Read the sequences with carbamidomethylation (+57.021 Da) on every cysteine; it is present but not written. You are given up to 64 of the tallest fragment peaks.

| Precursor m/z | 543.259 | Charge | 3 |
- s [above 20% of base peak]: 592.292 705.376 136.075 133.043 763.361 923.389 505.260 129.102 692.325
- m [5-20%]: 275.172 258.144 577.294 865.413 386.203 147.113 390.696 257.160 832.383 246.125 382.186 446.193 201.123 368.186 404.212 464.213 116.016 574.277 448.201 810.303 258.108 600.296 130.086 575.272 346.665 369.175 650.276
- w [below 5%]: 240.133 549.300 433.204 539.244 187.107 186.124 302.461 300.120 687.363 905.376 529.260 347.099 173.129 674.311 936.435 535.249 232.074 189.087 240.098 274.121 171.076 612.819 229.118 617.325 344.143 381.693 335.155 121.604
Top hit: YGKDIDACLSTEQK
Est. probability: 99%
Cleavages seen: 10 of 13
Measured neutral mass: 1626.755 Da
Stretches of unproven order: Y1-D4
Annotated peaks: 147.113 -> y1, 275.172 -> y2, 404.212 -> y3, 505.260 -> y4, 592.292 -> y5, 705.376 -> y6, 865.413 -> y7, 433.204 -> y7^2, 936.435 -> y8, 464.213 -> b4, 577.294 -> b5, 692.325 -> b6, 346.665 -> b6^2, 763.361 -> b7, 382.186 -> b7^2, 923.389 -> b8, 129.102 -> y1-H2O, 130.086 -> y1-NH3, 257.160 -> y2-H2O, 258.144 -> y2-NH3, 386.203 -> y3-H2O, 574.277 -> y5-H2O, 575.272 -> y5-NH3, 687.363 -> y6-H2O, 674.311 -> b6-H2O, 905.376 -> b8-H2O, 549.300 -> a5, 171.076 -> internal ST-H2O, 173.129 -> internal LS-CO, 186.124 -> internal GK, 189.087 -> internal ST, 201.123 -> internal LS, 229.118 -> internal DI, 232.074 -> internal AC, 240.098 -> internal EQ-H2O, 246.125 -> internal CL-CO, 258.108 -> internal EQ, 274.121 -> internal CL, 344.143 -> internal DID, 347.099 -> internal DAC, 133.043 -> imm. C(cam), 136.075 -> imm. Y

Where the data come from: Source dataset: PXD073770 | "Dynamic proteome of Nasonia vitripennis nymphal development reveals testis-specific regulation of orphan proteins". Sample species: Nasonia vitripennis. Proteolysis: trypsin. The mass spectrometer used for acquisition was Q Exactive HF.